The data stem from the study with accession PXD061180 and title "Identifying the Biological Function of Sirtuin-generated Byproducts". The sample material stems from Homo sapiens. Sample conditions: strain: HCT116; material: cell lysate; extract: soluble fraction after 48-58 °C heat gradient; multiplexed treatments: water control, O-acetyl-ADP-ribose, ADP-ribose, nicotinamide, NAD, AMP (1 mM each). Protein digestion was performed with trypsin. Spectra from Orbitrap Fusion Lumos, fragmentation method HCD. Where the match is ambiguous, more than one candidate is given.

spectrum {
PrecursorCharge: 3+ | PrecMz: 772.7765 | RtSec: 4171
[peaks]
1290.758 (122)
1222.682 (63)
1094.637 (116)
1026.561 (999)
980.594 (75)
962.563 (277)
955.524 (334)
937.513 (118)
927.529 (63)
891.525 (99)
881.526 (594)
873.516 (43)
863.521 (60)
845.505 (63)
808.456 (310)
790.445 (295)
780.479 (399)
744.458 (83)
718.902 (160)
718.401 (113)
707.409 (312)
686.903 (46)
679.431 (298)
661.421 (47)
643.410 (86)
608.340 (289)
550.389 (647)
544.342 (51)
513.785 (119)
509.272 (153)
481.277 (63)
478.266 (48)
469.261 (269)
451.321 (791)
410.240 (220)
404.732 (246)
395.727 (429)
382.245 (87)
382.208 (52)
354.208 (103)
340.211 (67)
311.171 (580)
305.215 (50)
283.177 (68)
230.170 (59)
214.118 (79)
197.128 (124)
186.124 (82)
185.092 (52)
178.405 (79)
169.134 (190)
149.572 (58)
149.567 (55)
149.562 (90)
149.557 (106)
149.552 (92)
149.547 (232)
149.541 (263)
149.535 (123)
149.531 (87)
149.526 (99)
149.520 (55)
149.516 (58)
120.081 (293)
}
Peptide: (+304.21)-GM(+15.99)VVTFAPVNVTTEVK(+304.21)
How sure: almost certain, 99%
Formula: C92[13C]14H176N20[15N]4O30S | Precursor error: +0.9 ppm | Bonds covered: 13 of 15 | Precursor neutral mass: 2315.308 Da | Cleavage: one end was not made by the enzyme | Order taken from the database: G1-M2, P8-V9
Explained peaks: 1026.561 b7; 451.321 y1; 550.389 y2; 881.526 y5; 311.171 PVN internal; 780.479 y4; 955.524 b6; 707.409 b4; 808.456 b5; 679.431 y3; 790.445 b5-H2O; 120.081 F immonium; 608.340 b3; 962.563 b7-CH4SO; 410.240 PVNV internal; 169.134 PV-CO internal; 509.272 b2; 197.128 PV internal; 1290.758 y9; 937.513 b6-H2O; 1094.637 y7; 891.525 b6-CH4SO; 643.410 b4-CH4SO; 744.458 b5-CH4SO; 186.124 VN-CO internal; 214.118 VN internal; 980.594 y6; 1222.682 b9; 481.277 a2; 927.529 a6; 863.521 y5-H2O; 382.208 APVN internal; 544.342 b3-CH4SO; 305.215 whole tag; 661.421 y3-H2O